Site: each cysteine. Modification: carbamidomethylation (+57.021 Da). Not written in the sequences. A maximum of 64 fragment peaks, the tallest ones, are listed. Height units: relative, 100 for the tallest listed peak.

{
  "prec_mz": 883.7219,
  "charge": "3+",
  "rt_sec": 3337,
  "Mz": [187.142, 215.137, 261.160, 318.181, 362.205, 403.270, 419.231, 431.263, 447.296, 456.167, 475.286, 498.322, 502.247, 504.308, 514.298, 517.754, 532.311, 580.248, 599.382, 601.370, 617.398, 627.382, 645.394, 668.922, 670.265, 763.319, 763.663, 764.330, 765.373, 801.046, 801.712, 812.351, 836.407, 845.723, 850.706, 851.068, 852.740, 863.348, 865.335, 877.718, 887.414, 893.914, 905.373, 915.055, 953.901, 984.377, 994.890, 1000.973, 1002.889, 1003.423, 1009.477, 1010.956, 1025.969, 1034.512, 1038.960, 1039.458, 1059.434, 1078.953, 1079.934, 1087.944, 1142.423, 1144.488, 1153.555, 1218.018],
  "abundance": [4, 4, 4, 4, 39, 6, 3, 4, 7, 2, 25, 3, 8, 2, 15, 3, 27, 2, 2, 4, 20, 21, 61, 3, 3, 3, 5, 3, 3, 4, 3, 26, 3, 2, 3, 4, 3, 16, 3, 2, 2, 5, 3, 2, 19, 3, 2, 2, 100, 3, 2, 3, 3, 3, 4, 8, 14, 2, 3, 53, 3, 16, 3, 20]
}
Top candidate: TLFLGIPDENFEDHSAPPS[+79.9663]PEEK, 90%
Modifications: phosphorylation on S19
Chemical formula: C115H170N27O43P
Calculated monoisotopic mass: 2648.1683 Da
Precursor error: -9.2 ppm
Intensity explained: 85%
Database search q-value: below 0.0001
Protein match: Mitogen-activated protein kinase kinase kinase 5 (MAP3K5, Q99683)
Residues: 1015-1037
Taxon: Homo sapiens
Measured neutral mass: 2648.144 Da
Residues the ladder does not order: T1-L2, P7-A16, P17-S19, P20-K23
Assigned peaks:
a2 187.142
b2 215.137
internal LF 261.160
internal FLG 318.181
b3 362.205
internal LFLG 431.263
a4 447.296
internal PDEN 456.167
b4 475.286
y4 502.247
b5-H2O 514.298
b5 532.311
a6 617.398
b6-H2O 627.382
b6 645.394
y7-H3PO4 765.373
y21+++ 812.351
y8-H3PO4 836.407
parent-H3PO4+++ 851.068
y7 863.348
parent-H2O+++ 877.718
b16++ 893.914
y16-H3PO4++ 905.373
y17-H3PO4++ 953.901
y17++ 1002.889
y19-H3PO4++ 1038.960
y19-H3PO4++ isotope 1039.458
y18++ 1059.434
y19++ 1087.944
y20++ 1144.488
y21++ 1218.018

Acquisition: organism=Homo sapiens. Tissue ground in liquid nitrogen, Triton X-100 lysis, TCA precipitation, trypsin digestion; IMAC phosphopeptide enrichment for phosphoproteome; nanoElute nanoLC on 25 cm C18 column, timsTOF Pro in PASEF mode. Digestion of the proteins employed trypsin.